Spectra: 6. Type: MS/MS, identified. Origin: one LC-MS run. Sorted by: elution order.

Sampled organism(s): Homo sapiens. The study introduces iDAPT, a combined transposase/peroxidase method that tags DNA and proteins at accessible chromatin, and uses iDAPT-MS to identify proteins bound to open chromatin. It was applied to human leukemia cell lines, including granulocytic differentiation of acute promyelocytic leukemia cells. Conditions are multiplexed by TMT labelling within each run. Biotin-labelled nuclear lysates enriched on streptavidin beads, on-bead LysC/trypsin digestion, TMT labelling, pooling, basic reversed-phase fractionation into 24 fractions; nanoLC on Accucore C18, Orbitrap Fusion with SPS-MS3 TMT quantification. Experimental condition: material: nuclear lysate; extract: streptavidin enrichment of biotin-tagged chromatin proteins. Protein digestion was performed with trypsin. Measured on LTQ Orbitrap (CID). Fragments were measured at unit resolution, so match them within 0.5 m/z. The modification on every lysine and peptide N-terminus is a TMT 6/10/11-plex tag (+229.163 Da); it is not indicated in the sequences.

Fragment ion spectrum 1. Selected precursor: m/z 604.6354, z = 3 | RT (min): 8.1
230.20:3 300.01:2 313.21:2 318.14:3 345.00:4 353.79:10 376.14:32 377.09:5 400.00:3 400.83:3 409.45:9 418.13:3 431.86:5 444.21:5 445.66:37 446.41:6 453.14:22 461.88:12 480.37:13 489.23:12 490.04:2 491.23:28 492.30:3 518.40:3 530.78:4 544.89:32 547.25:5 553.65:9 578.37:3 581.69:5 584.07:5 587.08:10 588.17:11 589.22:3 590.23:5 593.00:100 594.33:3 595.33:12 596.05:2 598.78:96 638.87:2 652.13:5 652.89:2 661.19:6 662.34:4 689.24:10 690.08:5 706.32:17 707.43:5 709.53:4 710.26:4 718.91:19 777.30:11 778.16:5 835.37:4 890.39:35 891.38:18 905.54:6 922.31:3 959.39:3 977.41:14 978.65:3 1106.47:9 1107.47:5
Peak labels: 376.14 is y1, 491.23 is y2, 706.32 is y4, 353.79 is y4(2+), 835.37 is y5, 461.88 is y6(2+), 518.40 is y7(2+), 777.30 is b5, 890.39 is b6, 445.66 is b6(2+), 977.41 is b7, 489.23 is b7(2+), 1106.47 is b8, 553.65 is b8(2+), 718.91 is b11(2+), 689.24 is y4-17, 959.39 is b7-18, 480.37 is b7-18(2+), 544.89 is b8-18(2+), 595.33 is b9-18(2+), 453.14 is y6-17(2+) or y6-18(2+), 598.78 is precursor-18(3+), 377.09 is y1 iso1, 492.30 is y2 iso1, 690.08 is y4-17 iso1, 707.43 is y4 iso1, 778.16 is b5 iso1, 891.38 is b6 iso1, 1107.47 is b8 iso1
Proposed peptides:
  ESSEDISETNDK - confident
Monoisotopic mass: 1810.8838 Da
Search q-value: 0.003
Source protein: Reticulon-3 (RTN3, O95197)

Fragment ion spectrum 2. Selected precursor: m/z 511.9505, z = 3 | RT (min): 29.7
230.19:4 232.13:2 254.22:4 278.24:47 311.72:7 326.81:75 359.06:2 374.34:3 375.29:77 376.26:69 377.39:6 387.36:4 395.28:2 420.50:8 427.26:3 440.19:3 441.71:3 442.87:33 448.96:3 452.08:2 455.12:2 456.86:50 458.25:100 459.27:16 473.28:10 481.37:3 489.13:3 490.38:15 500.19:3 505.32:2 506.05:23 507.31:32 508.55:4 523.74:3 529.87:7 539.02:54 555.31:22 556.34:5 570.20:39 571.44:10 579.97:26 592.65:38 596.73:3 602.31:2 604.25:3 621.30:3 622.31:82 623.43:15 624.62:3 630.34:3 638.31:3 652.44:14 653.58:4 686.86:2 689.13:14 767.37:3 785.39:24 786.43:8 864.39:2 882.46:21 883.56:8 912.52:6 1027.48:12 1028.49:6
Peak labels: 376.26 is y1, 507.31 is y2, 254.22 is y2(2+), 622.31 is y3, 311.72 is y3(2+), 785.39 is y4, 882.46 is y5, 441.71 is y5(2+), 490.38 is y6(2+), 539.02 is y7(2+), 458.25 is b2, 555.31 is b3, 278.24 is b3(2+), 652.44 is b4, 326.81 is b4(2+), 375.29 is b5(2+), 912.52 is b6, 456.86 is b6(2+), 1027.48 is b7, 579.97 is b8(2+), 767.37 is y4-18, 864.39 is y5-18, 506.05 is precursor-18(3+), 377.39 is y1 iso1, 459.27 is b2 iso1, 556.34 is b3 iso1, 623.43 is y3 iso1, 653.58 is b4 iso1, 786.43 is y4 iso1, 883.56 is y5 iso1, 1028.49 is b7 iso1
Proposed peptides:
  EVPPPYDMK - confident
Monoisotopic mass: 1532.8314 Da
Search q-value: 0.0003
Source protein: E3 ubiquitin-protein ligase RBBP6 (RBBP6, Q7Z6E9)

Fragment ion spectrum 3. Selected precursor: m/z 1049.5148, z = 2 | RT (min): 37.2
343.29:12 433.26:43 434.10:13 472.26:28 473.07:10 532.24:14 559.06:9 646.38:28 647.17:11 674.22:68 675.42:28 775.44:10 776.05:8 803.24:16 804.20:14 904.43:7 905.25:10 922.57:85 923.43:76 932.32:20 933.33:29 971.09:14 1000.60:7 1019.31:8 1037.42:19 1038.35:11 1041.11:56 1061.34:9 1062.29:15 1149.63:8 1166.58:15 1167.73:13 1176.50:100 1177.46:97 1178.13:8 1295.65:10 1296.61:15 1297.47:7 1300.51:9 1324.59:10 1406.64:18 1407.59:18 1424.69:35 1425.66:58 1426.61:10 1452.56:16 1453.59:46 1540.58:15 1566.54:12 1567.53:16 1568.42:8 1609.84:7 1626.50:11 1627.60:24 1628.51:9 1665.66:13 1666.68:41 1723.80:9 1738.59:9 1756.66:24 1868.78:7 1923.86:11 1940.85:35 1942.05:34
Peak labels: 433.26 is y2, 532.24 is y3, 646.38 is y4, 775.44 is y5, 922.57 is y6, 1037.42 is y7, 1166.58 is y8, 1295.65 is y9, 1424.69 is y10, 343.29 is b1, 472.26 is b2, 674.22 is b4, 803.24 is b5, 932.32 is b6, 1061.34 is b7, 1176.50 is b8, 1452.56 is b10, 1566.54 is b11, 1665.66 is b12, 1406.64 is y10-18, 1407.59 is y10-17, 1609.84 is y12-17, 434.10 is y2 iso1, 473.07 is b2 iso1, 1038.35 is y7 iso1, 1167.73 is y8 iso1
Proposed peptides:
  IESDEEEDFENVGK - confident
Monoisotopic mass: 2097.0156 Da
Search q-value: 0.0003
Source protein: Remodeling and spacing factor 1 (RSF1, Q96T23)

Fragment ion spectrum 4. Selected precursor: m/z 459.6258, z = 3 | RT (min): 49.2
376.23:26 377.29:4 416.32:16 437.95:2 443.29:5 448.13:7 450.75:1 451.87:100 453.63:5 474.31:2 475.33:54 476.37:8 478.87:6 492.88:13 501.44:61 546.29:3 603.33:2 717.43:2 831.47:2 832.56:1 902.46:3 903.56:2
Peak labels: 376.23 is y1, 475.33 is y2, 546.29 is y3, 603.33 is b3, 717.43 is b4, 831.47 is b5, 416.32 is b5(2+), 902.46 is b6, 451.87 is b6(2+), 501.44 is b7(2+), 453.63 is precursor-18(3+), 377.29 is y1 iso1, 476.37 is y2 iso1, 832.56 is b5 iso1, 903.56 is b6 iso1
Proposed peptides:
  ILFNNAVK - confident
Monoisotopic mass: 1375.8593 Da
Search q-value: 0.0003
Source protein: Asparagine synthetase [glutamine-hydrolyzing] (ASNS, P08243)

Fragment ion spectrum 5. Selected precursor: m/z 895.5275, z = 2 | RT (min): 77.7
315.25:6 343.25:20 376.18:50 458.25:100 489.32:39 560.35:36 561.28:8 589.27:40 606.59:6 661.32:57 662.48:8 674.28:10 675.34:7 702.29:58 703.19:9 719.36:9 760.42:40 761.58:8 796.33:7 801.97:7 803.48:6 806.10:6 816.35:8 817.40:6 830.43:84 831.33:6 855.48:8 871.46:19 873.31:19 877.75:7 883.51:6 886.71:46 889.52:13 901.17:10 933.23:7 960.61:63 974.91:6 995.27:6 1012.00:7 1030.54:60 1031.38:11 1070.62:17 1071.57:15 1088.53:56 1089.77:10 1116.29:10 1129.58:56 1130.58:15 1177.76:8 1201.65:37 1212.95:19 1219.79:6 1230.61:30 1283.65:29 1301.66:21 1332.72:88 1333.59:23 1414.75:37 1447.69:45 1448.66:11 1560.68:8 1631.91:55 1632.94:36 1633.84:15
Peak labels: 376.18 is y1, 489.32 is y2, 560.35 is y3, 661.32 is y4, 760.42 is y5, 889.52 is y6, 960.61 is y7, 1088.53 is y8, 1201.65 is y9, 1332.72 is y10, 1447.69 is y11, 343.25 is b1, 458.25 is b2, 589.27 is b3, 702.29 is b4, 830.43 is b5, 1030.54 is b7, 1129.58 is b8, 1230.61 is b9, 1301.66 is b10, 1414.75 is b11, 871.46 is y6-18, 1070.62 is y8-18, 883.51 is b6-18, 1283.65 is b10-18, 315.25 is a1, 674.28 is a4, 886.71 is precursor-18(2+), 662.48 is y4 iso1, 703.19 is b4 iso1, 761.58 is y5 iso1, 831.33 is b5 iso1, 1031.38 is b7 iso1, 1130.58 is b8 iso1, 1333.59 is y10 iso1, 1448.66 is y11 iso1
Proposed peptides:
  IDMLQAEVTALK - confident
Monoisotopic mass: 1789.0425 Da
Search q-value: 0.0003
Source protein: Guanine nucleotide exchange factor for Rab-3A (RAB3IL1, Q8TBN0)

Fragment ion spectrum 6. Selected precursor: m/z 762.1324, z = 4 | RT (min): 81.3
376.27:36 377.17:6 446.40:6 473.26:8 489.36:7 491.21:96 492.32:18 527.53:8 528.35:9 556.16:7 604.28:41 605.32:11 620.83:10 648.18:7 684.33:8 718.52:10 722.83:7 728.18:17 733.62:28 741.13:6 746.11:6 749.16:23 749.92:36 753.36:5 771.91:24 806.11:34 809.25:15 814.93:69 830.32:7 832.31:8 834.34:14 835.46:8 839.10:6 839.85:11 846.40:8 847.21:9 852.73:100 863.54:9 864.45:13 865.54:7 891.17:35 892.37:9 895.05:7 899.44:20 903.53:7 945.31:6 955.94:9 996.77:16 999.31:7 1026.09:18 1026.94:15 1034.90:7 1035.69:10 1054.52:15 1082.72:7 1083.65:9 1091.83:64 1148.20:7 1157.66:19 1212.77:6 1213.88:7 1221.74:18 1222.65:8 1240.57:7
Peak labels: 376.27 is y1, 491.21 is y2, 604.28 is y3, 733.62 is y4, 864.45 is y5, 489.36 is y6(2+), 718.52 is y11(2+), 839.85 is y13(2+), 903.53 is y14(2+), 996.77 is y16(2+), 648.18 is b4, 834.34 is b6, 1054.52 is b8, 1240.57 is b10, 749.16 is b12(2+), 806.11 is b13(2+), 863.54 is b14(2+), 955.94 is b16(2+), 1034.90 is b18(2+), 1091.83 is b19(2+), 1221.74 is b21(2+), 473.26 is y2-18, 846.40 is y5-18, 1026.09 is b18-18(2+), 1148.20 is b20-18(2+), 377.17 is y1 iso1, 492.32 is y2 iso1, 605.32 is y3 iso1, 835.46 is b6 iso1, 865.54 is y5 iso1
Proposed peptides:
  SFLADAGYGEQELDANSALMELDK - confident
Monoisotopic mass: 3044.5054 Da
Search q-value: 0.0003
Source protein: Integrator complex subunit 7 (INTS7, Q9NVH2)